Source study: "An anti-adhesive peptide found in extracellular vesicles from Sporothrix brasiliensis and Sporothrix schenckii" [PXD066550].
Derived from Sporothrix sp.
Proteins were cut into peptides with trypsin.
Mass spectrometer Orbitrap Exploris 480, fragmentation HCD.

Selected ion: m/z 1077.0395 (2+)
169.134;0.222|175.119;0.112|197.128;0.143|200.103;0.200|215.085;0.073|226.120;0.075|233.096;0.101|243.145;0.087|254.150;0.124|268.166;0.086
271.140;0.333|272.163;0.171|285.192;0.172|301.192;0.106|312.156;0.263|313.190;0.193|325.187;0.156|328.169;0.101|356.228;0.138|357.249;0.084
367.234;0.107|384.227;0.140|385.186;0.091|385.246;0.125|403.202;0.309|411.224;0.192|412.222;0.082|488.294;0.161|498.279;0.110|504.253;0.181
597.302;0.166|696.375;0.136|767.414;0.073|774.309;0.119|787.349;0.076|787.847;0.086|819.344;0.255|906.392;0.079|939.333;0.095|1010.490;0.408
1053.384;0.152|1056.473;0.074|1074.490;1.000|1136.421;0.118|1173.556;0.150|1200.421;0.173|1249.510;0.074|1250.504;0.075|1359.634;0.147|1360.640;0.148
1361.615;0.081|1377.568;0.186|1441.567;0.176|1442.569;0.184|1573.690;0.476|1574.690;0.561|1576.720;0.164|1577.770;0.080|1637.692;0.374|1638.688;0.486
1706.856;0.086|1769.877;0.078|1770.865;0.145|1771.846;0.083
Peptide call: AGAVAPIDVWVPAGNTGM(+15.99)EPGK
Estimated probability: 90%
Modified residues: oxidation on M18
Calculated mass: 2152.0623 Da
Share of listed intensity explained: 20%
Bonds covered: 5 of 21
Residues the ladder does not order: A1-A3, V4-V9, P12-A13, G14-K22
Assigned peaks: b3 at 200.10, y4-18 at 412.22, y9 at 906.39, y11-64 at 1010.49, y11-18 at 1056.47, y11 at 1074.49, y12 at 1173.56, y13 at 1359.63, y13 M+1 at 1360.64